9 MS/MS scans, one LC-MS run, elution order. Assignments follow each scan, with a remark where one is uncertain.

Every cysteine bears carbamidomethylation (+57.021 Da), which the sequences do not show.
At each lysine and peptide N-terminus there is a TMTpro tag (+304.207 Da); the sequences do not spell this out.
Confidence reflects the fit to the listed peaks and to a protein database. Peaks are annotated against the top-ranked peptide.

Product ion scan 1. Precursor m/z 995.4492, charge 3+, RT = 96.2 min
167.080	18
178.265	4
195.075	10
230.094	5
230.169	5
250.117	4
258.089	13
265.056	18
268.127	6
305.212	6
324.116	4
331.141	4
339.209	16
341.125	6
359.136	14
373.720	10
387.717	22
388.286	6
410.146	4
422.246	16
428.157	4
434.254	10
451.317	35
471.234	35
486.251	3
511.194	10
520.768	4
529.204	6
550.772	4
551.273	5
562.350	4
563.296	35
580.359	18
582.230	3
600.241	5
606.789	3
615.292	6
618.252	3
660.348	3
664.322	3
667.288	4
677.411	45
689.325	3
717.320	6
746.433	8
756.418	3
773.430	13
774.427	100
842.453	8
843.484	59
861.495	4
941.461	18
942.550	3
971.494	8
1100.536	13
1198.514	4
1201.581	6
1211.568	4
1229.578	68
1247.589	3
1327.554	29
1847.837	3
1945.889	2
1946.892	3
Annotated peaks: y1 +K at 451.317, y2 +E at 580.359, y3 +P at 677.411, y3++ at 339.209, y5 +PS(+79.97) at 941.461, y5++ at 471.234, y6++ +V at 520.768, b1 +E at 434.254, b2 +E at 563.296, b3 +P at 660.348, b4 +L at 773.430, b7 +S(+79.97)EE at 1198.514, b8 +E at 1327.554, y2-H2O at 562.350, y4-H3PO4 at 746.433, y4-H3PO4++ at 373.720, y5-H3PO4 at 843.484, y5-H3PO4++ at 422.246, y6-H3PO4 at 942.550, b5-H3PO4 at 842.453, b6-H3PO4 at 971.494, b7-H3PO4 at 1100.536, b8-H3PO4 at 1229.578, b15-H3PO4 at 1945.889, int PC-CO at 230.094, int PC at 258.089, int PS(+79.97) at 265.056, int PCT-H2O at 341.125, int PCT at 359.136, int PCTSTA at 618.252, tag ion at 305.212, b15-H3PO4 iso1 at 1946.892
Matches:
* EEPLS(+79.97)EEEPCTSTAVPS(+79.97)PEK | high, 98%
Molecular formula: C108[13C]14H198N24[15N]4O51P2S

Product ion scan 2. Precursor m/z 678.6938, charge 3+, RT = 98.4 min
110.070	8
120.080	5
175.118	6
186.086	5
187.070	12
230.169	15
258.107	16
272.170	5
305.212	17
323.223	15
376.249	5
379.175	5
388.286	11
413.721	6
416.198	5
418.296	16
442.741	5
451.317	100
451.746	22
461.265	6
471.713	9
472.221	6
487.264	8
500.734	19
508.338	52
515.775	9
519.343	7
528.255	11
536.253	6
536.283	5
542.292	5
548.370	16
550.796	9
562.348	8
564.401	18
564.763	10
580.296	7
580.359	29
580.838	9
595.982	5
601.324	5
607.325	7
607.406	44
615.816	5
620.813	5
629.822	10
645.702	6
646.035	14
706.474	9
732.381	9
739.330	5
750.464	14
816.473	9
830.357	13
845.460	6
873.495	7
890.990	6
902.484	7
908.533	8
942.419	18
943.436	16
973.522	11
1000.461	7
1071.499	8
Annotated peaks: y1 +K at 451.317, y2 +G at 508.338, y3 +V at 607.406, y4 +V at 706.474, b1 +A at 376.249, b5 at 830.357, b6 +L at 943.436, b7 +G at 1000.461, b8 +A at 1071.499, b5-H3PO4 at 732.381, b6-H3PO4 at 845.460, b7-H3PO4 at 902.484, b8-H3PO4 at 973.522, parent-H3PO4+++ at 646.035, int GAG at 186.086, int AGE at 258.107, tag ion at 305.212
Matches:
* AAS(+79.97)TDLGAGEAVVGK | medium, 65%
* AAST(+79.97)DLGAGEAVVGK | very low, 30%

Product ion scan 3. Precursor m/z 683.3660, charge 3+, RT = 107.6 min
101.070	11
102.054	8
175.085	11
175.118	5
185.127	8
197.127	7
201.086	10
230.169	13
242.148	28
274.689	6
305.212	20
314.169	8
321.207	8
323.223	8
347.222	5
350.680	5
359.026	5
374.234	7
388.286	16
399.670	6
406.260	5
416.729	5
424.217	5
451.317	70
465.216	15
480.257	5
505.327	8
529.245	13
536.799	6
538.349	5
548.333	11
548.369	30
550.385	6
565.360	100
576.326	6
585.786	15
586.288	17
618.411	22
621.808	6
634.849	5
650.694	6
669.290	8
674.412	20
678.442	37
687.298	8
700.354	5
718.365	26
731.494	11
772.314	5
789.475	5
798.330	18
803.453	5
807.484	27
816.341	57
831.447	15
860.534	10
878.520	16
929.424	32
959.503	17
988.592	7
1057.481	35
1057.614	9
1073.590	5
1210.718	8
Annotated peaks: y1 +K at 451.317, y2 +N at 565.360, y3 +I at 678.442, y4 +E at 807.484, y5 +A at 878.520, b3 +S(+79.97)NT at 687.298, b4 +E at 816.341, b5 +I at 929.424, b6 +Q at 1057.481, y2-NH3 at 548.333, y4-H2O at 789.475, b3-H2O at 669.290, b4-H3PO4 at 718.365, b4-H2O at 798.330, b5-H3PO4 at 831.447, b6-H3PO4 at 959.503, int LA at 185.127, int AE at 201.086, int IQ at 242.148, int LAE at 314.169, Imm-Q at 101.070, Imm-E at 102.054, tag ion at 305.212
Matches:
* S(+79.97)NTEIQLAEINK | high, 98%
Molecular formula: C73[13C]14H149N18[15N]4O31P

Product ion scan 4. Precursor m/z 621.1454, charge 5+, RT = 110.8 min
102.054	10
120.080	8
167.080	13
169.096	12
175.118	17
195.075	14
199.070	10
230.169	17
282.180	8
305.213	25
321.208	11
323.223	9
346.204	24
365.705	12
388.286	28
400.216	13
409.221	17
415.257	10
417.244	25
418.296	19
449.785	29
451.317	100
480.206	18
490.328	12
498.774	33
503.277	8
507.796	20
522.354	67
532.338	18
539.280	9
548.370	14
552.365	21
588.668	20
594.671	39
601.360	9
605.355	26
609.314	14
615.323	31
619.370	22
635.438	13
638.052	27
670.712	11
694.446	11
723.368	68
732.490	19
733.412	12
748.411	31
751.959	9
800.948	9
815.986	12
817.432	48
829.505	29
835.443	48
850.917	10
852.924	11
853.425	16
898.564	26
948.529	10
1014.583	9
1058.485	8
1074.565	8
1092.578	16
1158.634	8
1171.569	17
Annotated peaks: y1 +K at 451.317, y2 +A at 522.354, y3 +L at 635.438, y4 +P at 732.490, y6++ +PS(+79.97) at 498.774, y9++ +DGK at 800.948, y13+++ at 670.712, b1 +L at 418.296, b3 +GG at 532.338, b4 +S at 619.370, b5 +E at 748.411, b6 +S at 835.443, b7 +I at 948.529, b9 +GS at 1092.578, y6-H3PO4 at 898.564, y6-H3PO4++ at 449.785, y8-H3PO4++ at 694.446, y9-H3PO4++ at 751.959, y10-H3PO4++ at 815.986, b4-H2O at 601.360, b6-H2O at 817.432, b9-H2O at 1074.565, int PA at 169.096, int PAL at 282.180, int GK at 490.328, int DGK at 605.355, int QDGK at 733.412, Imm-E at 102.054, tag ion at 305.213
Matches:
* LGGSESIGSPALQDGKPS(+79.97)PLAK | high, 99%
Molecular formula: C115[13C]21H229N28[15N]6O44P

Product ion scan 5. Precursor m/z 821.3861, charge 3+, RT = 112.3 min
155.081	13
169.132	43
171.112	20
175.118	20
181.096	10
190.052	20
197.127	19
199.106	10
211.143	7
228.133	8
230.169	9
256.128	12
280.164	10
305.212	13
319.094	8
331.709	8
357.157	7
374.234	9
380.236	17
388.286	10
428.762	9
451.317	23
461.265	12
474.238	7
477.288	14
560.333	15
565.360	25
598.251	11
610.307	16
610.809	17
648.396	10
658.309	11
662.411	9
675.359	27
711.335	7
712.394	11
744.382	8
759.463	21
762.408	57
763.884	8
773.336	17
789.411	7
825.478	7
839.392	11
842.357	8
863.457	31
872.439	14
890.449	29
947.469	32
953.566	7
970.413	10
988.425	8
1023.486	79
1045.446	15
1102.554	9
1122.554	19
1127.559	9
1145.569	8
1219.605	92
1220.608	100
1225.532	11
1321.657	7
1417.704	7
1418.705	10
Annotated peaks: y1 +R at 175.118, y6 at 762.408, y7 +T at 863.457, y8 +C at 1023.486, y9 +V at 1122.554, y10 +P at 1219.605, y10++ at 610.307, y12 +PT at 1417.704, b3 +S(+79.97)SV at 658.309, b4 +D at 773.336, b6 +SQ at 988.425, b7 +G at 1045.446, b2-H3PO4 at 461.265, b3-H3PO4 at 560.333, b4-H3PO4 at 675.359, b5-H2O at 842.357, b6-H3PO4 at 890.449, b6-H2O at 970.413, b7-H3PO4 at 947.469, b9-H3PO4 at 1145.569, b9-H2O at 1225.532, int GP at 155.081, int PV-CO at 169.132, int PT-CO at 171.112, int PT-H2O at 181.096, int PV at 197.127, int PT at 199.106, int GPT at 256.128, int PVC at 357.157, tag ion at 305.212, y10++ iso1 at 610.809, y10 iso1 at 1220.608, y12 iso1 at 1418.705
Matches:
* S(+79.97)SVDSQGPTPVCTPTFLER | medium, 65%
* SS(+79.97)VDSQGPTPVCTPTFLER | very low, 30%

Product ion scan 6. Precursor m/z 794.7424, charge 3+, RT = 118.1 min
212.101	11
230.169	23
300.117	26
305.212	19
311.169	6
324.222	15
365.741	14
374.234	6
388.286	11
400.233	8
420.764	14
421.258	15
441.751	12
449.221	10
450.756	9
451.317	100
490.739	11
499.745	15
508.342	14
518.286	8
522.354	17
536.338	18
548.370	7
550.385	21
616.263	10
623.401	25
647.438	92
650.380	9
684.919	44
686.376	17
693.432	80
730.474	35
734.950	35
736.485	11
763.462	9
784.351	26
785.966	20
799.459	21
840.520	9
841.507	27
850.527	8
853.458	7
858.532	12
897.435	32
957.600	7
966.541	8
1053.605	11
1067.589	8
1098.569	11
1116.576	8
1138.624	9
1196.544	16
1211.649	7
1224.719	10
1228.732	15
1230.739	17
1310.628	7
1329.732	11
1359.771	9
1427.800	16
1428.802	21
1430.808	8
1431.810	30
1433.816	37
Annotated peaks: y1 +K at 451.317, y2 +V at 550.385, y3 +P at 647.438, y3++ at 324.222, b3 +S(+79.97)SG at 616.263, b5 +PA at 784.351, b6 +L at 897.435, y4-H3PO4 at 730.474, y4-H3PO4++ at 365.741, y5-H3PO4 at 858.532, y6-H3PO4 at 957.600, b3-H3PO4 at 518.286, b5-H3PO4 at 686.376, b6-H3PO4 at 799.459, b9-H3PO4 at 1116.576, b9-H2O at 1196.544, tag ion at 305.212
Matches:
* S(+79.97)SGPALTESLVQT(+79.97)PVK | medium, 65%
* SS(+79.97)GPALTESLVQT(+79.97)PVK | very low, 35%

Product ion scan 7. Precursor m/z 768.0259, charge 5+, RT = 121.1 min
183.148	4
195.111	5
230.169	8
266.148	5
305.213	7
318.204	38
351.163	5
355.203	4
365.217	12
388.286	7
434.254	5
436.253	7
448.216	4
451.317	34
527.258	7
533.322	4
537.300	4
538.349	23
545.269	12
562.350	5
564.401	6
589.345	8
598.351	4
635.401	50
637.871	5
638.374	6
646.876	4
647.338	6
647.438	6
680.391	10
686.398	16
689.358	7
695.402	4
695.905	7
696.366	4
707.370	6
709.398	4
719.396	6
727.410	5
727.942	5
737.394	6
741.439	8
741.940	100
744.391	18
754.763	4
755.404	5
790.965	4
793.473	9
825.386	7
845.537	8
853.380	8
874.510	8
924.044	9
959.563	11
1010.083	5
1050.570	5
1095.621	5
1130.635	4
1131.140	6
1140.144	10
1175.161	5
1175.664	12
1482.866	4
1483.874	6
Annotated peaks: y1 +K at 451.317, y2 +S at 538.349, y3 +P at 635.401, y3++ at 318.204, y5 +PL at 845.537, y9++ at 647.338, y11++ +PP at 744.391, b1 +E at 434.254, b2 +V at 533.322, b3 +F at 680.391, b4 +L at 793.473, b6 +QE at 1050.570, b7 +K at 1482.866, b7++ at 741.940, b10++ +PPA at 874.510, b11++ +V at 924.044, b12++ +A at 959.563, b13++ +T at 1010.083, b17++ at 1175.161, y9-H3PO4++ at 598.351, y10-H3PO4++ at 646.876, y11-H3PO4++ at 695.402, b15-NH3++ at 1095.621, b16-H2O++ at 1130.635, b16-NH3++ at 1131.140, int PP at 195.111, int PPA at 266.148, int PPAV at 365.217, int PPAVA at 436.253, int PPAVAT at 537.300, int EK at 562.350, tag ion at 305.213, b17++ iso1 at 1175.664, b7 iso1 at 1483.874
Matches:
* EVFLQEKPPAVATSTAAPPPPSS(+79.97)PLPSK | fairly high, 85%
* EVFLQEKPPAVATSTAAPPPPS(+79.97)SPLPSK | very low, 10%
Molecular formula: C154[13C]21H283N34[15N]6O52P

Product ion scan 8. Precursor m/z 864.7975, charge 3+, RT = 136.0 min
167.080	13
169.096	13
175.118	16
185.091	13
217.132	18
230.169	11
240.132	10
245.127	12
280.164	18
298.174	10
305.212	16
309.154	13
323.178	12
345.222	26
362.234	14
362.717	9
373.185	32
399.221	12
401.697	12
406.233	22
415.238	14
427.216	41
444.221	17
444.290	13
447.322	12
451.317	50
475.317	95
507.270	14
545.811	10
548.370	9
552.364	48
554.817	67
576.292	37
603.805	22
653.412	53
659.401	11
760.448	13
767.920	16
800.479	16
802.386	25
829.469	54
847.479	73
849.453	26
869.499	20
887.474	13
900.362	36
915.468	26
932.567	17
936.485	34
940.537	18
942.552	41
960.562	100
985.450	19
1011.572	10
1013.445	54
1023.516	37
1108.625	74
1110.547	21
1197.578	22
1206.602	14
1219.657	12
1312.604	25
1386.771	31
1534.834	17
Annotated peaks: y1 +K at 451.317, y2 +T at 552.364, y3 +T at 653.412, y4 +F at 800.479, y8 at 1206.602, y8++ at 603.805, b1 +G at 362.234, b2 +I at 475.317, b4 +PS at 659.401, b5 +T at 760.448, b6 +S at 847.479, b7 +I at 960.562, b11 at 1386.771, y5-H3PO4 at 869.499, y6-H3PO4 at 940.537, y7-H3PO4 at 1011.572, y8-H3PO4 at 1108.625, y8-H3PO4++ at 554.817, y12-H3PO4 at 1534.834, y12-H3PO4++ at 767.920, b6-H2O at 829.469, b7-H2O at 942.552, a2 at 447.322, a7 at 932.567, int PS-H2O at 167.080, int PA at 169.096, int PS at 185.091, int PAA at 240.132, int IPS-H2O at 280.164, int IPS at 298.174, int IPST at 399.221, int PSLE at 427.216, tag ion at 305.212
Matches:
* GIPSTSIPSLEPAAS(+79.97)FTTK | high, 99%
Molecular formula: C101[13C]14H189N22[15N]4O38P

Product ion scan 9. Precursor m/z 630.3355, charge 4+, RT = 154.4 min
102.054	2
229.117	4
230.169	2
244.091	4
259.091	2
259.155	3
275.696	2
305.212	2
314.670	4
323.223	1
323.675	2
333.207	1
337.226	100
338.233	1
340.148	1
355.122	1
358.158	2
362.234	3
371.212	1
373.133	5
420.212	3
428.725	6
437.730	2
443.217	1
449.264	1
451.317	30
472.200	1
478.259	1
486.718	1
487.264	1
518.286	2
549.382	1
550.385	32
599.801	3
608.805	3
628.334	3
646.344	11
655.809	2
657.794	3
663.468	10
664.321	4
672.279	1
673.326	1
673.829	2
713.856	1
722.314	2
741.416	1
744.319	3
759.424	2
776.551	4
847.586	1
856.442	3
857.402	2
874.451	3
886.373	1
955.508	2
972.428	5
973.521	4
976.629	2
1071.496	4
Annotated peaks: y1 +K at 451.317, y2 +V at 550.385, y2++ at 275.696, y3 +I at 663.468, y4 +L at 776.551, y5 +A at 847.586, y6 +E at 976.629, b1 +G at 362.234, b2 +S at 449.264, b4 +S(+79.97)Q at 744.319, b5 +L at 857.402, b6 +D at 972.428, b7 +V at 1071.496, b3-H3PO4 at 518.286, b4-H3PO4 at 646.344, b5-H3PO4 at 759.424, b6-H3PO4 at 874.451, b7-H3PO4 at 973.521, int EEV-H2O at 340.148, int NEE-H2O at 355.122, int EEV at 358.158, int NEE at 373.133, int VNEE at 472.200, Imm-E at 102.054, tag ion at 305.212
Matches:
* GSS(+79.97)QLDVNEEVEALIVK | fairly high, 95%
Molecular formula: C94[13C]14H183N22[15N]4O39P

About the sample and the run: Conditions of this sample: fraction: 6. Digestion was done with trypsin. Frag. method: HCD.